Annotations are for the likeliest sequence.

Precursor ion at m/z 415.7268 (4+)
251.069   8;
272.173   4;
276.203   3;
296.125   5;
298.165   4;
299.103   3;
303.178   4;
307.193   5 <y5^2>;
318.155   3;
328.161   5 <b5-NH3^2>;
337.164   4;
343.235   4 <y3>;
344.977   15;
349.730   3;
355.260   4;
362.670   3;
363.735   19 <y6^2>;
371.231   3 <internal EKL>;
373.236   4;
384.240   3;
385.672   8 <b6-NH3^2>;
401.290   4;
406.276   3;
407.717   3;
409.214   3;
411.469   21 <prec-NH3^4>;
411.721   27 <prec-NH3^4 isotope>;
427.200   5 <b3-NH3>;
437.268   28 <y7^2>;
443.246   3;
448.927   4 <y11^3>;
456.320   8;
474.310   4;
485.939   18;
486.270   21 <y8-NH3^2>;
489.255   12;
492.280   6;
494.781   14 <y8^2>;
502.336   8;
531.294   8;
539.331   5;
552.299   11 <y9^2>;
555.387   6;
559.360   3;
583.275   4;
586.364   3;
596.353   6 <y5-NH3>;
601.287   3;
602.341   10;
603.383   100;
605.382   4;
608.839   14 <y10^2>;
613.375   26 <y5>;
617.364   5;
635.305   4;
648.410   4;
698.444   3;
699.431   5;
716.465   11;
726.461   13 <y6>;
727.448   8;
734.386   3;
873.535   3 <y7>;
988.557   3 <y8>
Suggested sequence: WEKLDN[Deamidated]FINRPVK
Reliability: 99%
Alternatives: none close
Molecular formula: C77H118N20O21
Theoretical neutral mass: 1658.8780 Da
Precursor error: +0.0 ppm
Share of listed intensity explained: 42%

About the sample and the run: Organism of origin: Myxococcus xanthus. Protease used: trypsin. Instrument: Orbitrap Exploris 480; fragmentation: HCD.